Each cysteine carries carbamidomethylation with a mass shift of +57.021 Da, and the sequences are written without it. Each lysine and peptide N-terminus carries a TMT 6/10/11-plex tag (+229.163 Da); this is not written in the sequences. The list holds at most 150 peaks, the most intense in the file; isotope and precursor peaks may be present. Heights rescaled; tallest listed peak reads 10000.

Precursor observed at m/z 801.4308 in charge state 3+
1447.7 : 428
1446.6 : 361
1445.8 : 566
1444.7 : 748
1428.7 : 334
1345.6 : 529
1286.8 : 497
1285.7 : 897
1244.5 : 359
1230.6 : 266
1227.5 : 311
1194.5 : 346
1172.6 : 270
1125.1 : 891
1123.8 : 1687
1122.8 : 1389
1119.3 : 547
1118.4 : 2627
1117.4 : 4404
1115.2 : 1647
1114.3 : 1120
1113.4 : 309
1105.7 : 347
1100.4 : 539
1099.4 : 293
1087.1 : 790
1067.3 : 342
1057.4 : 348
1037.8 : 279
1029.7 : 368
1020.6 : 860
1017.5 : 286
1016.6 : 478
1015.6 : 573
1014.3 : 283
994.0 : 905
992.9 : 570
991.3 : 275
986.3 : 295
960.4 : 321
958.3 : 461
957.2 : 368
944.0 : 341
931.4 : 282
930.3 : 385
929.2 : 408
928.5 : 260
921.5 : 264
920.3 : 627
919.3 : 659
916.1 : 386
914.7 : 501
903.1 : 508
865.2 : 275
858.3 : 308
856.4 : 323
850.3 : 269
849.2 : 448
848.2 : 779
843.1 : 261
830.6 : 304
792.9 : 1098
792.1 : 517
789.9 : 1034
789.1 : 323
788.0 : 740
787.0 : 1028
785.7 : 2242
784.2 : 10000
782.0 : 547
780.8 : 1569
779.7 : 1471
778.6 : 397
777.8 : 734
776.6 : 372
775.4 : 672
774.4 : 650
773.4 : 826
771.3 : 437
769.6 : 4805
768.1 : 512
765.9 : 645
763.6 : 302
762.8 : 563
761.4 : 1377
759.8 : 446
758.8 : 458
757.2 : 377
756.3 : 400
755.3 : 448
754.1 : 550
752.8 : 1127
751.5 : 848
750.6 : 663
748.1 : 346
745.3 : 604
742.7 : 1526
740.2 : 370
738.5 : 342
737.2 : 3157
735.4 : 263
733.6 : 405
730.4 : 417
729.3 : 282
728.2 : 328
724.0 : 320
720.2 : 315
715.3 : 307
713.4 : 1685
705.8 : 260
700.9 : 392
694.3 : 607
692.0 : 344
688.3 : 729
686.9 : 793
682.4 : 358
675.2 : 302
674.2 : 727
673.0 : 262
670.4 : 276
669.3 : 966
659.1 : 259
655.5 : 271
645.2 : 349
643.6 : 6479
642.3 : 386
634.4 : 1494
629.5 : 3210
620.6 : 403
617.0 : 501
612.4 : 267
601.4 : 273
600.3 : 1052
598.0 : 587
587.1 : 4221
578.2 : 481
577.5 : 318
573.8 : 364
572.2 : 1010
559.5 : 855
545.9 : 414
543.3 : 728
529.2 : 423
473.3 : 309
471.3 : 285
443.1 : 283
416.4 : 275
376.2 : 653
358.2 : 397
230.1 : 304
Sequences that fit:
1. WKPSQSLPTASSGAGAQDR: 0.99
PTMs: only the fixed ones; Chemical formula: C98[13C]8H170N28[15N]2O33; Share of listed intensity explained: 24%; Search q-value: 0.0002; Neutral mass: 2401.271 Da; Residues whose order the peaks leave open: P3-S6, A10-S11, S12-D18
Fragment matches: 761.4 y8, 1020.6 y11, 1117.4 y12, 559.5 y12(2+), 1230.6 y13, 994.0 y18(2+), 773.4 b2, 1172.6 b6, 587.1 b6(2+), 1285.7 b7, 643.6 b7(2+), 742.7 b9(2+), 1114.3 b18(2+), 600.3 y6-NH3, 601.4 y6-NH3 13C, 1118.4 y12 13C, 1286.8 b7 13C

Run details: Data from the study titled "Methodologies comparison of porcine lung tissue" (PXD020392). This one is from Sus scrofa domesticus. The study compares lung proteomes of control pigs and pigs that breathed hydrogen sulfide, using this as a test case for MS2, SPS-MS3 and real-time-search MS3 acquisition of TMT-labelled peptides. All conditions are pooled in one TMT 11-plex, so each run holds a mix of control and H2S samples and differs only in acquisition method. Recorded for this sample: material: lung tissue; tmt mix: control and hydrogen sulfide inhalation lung samples; fraction: fraction 4. For digestion, trypsin was used. Instrument = Orbitrap Fusion Lumos; fragmentation = CID. Fragment masses are of low resolution, good to about 0.5 m/z.